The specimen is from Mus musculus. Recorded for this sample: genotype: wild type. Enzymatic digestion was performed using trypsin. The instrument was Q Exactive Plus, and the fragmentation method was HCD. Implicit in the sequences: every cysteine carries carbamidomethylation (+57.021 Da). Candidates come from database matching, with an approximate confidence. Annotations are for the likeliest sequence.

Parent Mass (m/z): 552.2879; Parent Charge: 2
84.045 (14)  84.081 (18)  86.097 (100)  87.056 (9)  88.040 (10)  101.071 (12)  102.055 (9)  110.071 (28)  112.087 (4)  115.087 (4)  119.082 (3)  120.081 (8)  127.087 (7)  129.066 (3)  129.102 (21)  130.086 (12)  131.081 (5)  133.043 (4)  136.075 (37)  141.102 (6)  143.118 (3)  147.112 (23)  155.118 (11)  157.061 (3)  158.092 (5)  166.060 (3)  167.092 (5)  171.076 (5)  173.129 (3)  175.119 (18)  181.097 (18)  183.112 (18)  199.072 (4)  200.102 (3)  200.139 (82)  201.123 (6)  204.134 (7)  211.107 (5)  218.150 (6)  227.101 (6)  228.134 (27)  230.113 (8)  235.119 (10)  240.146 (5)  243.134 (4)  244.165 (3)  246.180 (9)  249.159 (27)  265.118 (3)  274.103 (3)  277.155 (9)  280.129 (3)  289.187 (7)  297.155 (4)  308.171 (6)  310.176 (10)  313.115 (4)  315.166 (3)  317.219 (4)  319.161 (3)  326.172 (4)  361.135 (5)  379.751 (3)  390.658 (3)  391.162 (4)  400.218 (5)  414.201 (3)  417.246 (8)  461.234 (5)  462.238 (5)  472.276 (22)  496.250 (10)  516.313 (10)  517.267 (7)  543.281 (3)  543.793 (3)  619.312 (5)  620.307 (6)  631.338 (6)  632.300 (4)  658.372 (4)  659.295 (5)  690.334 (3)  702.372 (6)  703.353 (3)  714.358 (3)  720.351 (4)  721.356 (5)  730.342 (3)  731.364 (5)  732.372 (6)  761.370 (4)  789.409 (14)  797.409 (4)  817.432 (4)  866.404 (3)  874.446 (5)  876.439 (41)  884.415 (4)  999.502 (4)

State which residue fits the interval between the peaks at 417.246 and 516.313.
The spacing comes out at 99.067. That corresponds to valine (V), residue mass 99.068.

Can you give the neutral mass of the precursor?
Evaluating 2 × (m/z − 1.00728) gives 1102.561 Da.

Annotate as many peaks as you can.
147.112: y1
218.150: y2
289.187: y3
417.246: y4
516.313: y5
631.338: y6
702.372: y7
789.409: y8
876.439: y9
228.134: b2
315.166: b3
129.102: y1-H2O
130.086: y1-NH3
201.123: y2-NH3
400.218: y4-NH3
211.107: b2-NH3
297.155: b3-H2O
87.056: a1
200.139: a2
543.281: precursor-H2O²⁺
274.103: internal SAD
361.135: internal SSAD
414.201: internal ADVQ
84.045: Q-NH3 immonium
84.081: K-NH3 immonium
86.097: L/I immonium
88.040: D immonium
101.071: Q immonium

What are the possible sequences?
NLSSADVQAAK
Reliability: high